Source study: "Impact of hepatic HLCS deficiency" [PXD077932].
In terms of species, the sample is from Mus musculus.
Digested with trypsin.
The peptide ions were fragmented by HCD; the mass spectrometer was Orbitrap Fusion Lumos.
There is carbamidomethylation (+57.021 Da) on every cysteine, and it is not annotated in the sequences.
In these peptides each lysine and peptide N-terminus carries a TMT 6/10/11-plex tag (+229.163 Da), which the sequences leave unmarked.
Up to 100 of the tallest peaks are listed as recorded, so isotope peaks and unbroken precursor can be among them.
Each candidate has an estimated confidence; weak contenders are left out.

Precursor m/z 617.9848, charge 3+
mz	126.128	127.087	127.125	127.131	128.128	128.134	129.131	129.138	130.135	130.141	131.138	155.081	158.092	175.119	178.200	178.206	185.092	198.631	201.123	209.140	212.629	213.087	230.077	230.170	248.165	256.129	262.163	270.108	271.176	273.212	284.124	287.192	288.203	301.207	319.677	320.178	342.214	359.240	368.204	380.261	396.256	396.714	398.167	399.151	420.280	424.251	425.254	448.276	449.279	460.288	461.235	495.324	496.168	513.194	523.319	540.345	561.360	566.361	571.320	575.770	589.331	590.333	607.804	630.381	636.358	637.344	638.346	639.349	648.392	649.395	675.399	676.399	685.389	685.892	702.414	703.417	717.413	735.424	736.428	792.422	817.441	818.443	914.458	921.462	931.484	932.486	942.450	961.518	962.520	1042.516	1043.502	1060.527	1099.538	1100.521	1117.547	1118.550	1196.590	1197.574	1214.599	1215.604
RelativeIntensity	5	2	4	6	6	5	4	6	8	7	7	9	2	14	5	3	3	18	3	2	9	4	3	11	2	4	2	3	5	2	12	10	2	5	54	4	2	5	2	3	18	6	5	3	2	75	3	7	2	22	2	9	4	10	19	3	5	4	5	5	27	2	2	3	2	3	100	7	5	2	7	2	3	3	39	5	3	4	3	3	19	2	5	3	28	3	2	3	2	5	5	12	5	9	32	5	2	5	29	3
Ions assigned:
126.13,tag reporter
127.09,PG-CO internal
127.13,tag reporter
127.13,tag reporter
128.13,tag reporter
128.13,tag reporter
129.13,tag reporter
129.14,tag reporter
130.14,tag reporter
130.14,tag reporter
131.14,tag reporter
155.08,PG internal
158.09,y1-NH3
175.12,y1
185.09,DP-CO internal
212.63,b2 2+
213.09,DP internal
230.08,ND internal
230.17,whole tag
262.16,b3 2+
270.11,DPG internal
271.18,y2-NH3
284.12,PGE internal
287.19,b1
288.20,y2
319.68,b4 2+
320.18,b4 2+ iso1
342.21,y3-NH3
359.24,y3
368.20,b5 2+
396.26,a2
396.71,b6 2+
398.17,PGEN internal
399.15,DPGE internal
424.25,b2
425.25,b2 iso1
460.29,y4
461.24,b7 2+
495.32,a3
513.19,PGEND internal
523.32,b3
571.32,y5-H2O
575.77,b9 2+
589.33,y5
590.33,y5 iso1
607.80,y11 2+
638.35,b4
639.35,b4 iso1
685.39,y6-NH3
702.41,y6
703.42,y6 iso1
792.42,b6
817.44,y7
818.44,y7 iso1
914.46,y8-NH3
921.46,b7
931.48,y8
932.49,y8 iso1
1042.52,y9-H2O
1043.50,y9-NH3
1060.53,y9
1099.54,y10-H2O
1100.52,y10-NH3
1117.55,y10
1118.55,y10 iso1
1196.59,y11-H2O
1197.57,y11-NH3
1214.60,y11
1215.60,y11 iso1
Peptide call: GHVDPGENDLETALR
Conf.: 99%
Elemental formula: C75[13C]4H127N22[15N]O28
Precursor mass error: +0.0 ppm
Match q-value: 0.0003
Protein's organism: Mus musculus
Observed mass: 1850.933 Da